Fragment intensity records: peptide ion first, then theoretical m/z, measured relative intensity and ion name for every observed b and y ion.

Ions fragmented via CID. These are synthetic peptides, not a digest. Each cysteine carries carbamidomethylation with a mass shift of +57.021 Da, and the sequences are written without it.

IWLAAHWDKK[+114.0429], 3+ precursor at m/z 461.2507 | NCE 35
```text
261.156 10 y1
300.171 210 b2
346.698 20 b6++
413.255 20 b3
414.212 40 y5++
439.737 10 b7++
449.730 30 y6++
485.249 120 y7++
504.278 10 y3
541.791 1000 y8++
634.830 320 y9++
690.357 20 y4
```

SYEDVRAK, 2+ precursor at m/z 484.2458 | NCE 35
```text
147.113 12 y1
218.150 24 y2
251.103 329 b2
359.198 195 y6++
374.251 159 y3
375.674 37 b6++
380.145 61 b3
440.730 305 y7++
473.319 512 y4
495.172 85 b4
588.346 549 y5
594.241 12 b5
717.389 1000 y6
750.342 49 b6
821.379 73 b7
```

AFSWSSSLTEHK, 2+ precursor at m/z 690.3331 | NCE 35
```text
219.113 50 b2
284.172 90 y2
306.145 90 b3
357.693 10 y6++
413.214 50 y3
444.725 40 y8++
492.224 20 b4
514.262 240 y4
537.764 200 y9++
579.256 40 b5
581.280 1000 y10++
617.280 20 b11++
627.346 160 y5
654.815 200 y11++
666.288 20 b6
714.378 270 y6
753.320 20 b7
801.410 510 y7
866.404 30 b8
888.442 960 y8
967.452 20 b9
1074.521 290 y9
1096.495 40 b10
1161.553 370 y10
1233.553 120 b11
```

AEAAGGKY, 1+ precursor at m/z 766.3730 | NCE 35
```text
272.124 130 b3
310.176 190 y2
343.161 90 b4
367.198 200 y3
400.183 110 b5
424.219 310 y4
457.204 500 b6
495.256 360 y5
566.293 1000 y6
585.299 800 b7
695.336 30 y7
```

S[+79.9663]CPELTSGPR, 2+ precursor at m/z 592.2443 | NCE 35
```text
272.172 110 y2
328.036 360 b2
329.193 290 y3
416.225 310 y4
425.089 10 b3
428.730 340 y8++
508.745 70 y9++
517.273 460 y5
554.132 50 b4
630.357 150 y6
667.216 120 b5
759.400 110 y7
768.263 60 b6
855.295 20 b7
856.452 1000 y8
1009.370 10 b9
```

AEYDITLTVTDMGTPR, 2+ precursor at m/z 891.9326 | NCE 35
```text
272.172 140 y2
364.150 20 b3
373.219 230 y3
430.241 170 y4
479.177 60 b4
561.281 190 y5
592.261 180 b5
676.308 380 y6
693.309 160 b6
777.356 870 y7
791.893 60 y14++
806.393 340 b7
876.424 450 y8
907.441 120 b8
977.472 1000 y9
1006.509 170 b9
1090.556 340 y10
1107.557 180 b10
1191.604 590 y11
1222.584 170 b11
1304.688 60 y12
1353.624 150 b12
1410.646 360 b13
1419.715 40 y13
1511.693 490 b14
1582.778 10 y14
```

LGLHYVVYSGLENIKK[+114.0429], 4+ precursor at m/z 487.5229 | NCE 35
```text
171.113 30 b2
195.129 10 y2++
249.145 10 y5+++
261.156 120 y1
305.847 20 y7+++
308.692 40 y4++
334.857 280 y8+++
342.197 100 b6++
373.214 60 y5++
389.251 1000 y2
391.732 350 b7++
421.256 70 b4
422.235 90 y10+++
429.756 220 y6++
455.258 90 y11+++
458.267 830 y7++
473.263 970 b8++
502.335 860 y3
516.779 200 b9++
545.290 80 b10++
555.298 60 y13+++
562.979 20 b15+++
583.314 910 y9++
584.319 530 b5
592.993 160 y14+++
601.832 110 b11++
612.000 790 y15+++
616.378 210 y4
632.848 180 y10++
666.353 30 b12++
683.388 160 b6
723.375 40 b13++
745.420 130 y5
779.917 40 b14++
782.456 390 b7
832.444 60 y13++
915.526 20 y7
945.519 60 b8
```

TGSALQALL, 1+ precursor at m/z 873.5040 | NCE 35
```text
430.230 21 b5
444.282 64 y4
557.366 32 y5
558.288 160 b6
628.403 43 y6
629.325 298 b7
715.435 43 y7
742.409 1000 b8
```

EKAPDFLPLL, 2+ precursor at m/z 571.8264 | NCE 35
```text
245.186 56 y2
258.145 34 b2
329.182 45 b3
342.239 1000 y3
344.669 22 b6++
426.235 22 b4
449.737 146 b8++
455.323 472 y4
506.279 764 b9++
507.305 22 y9++
541.262 101 b5
602.391 34 y5
688.330 146 b6
717.418 45 y6
801.414 461 b7
814.471 157 y7
885.508 157 y8
898.467 45 b8
1011.551 191 b9
1013.603 11 y9
```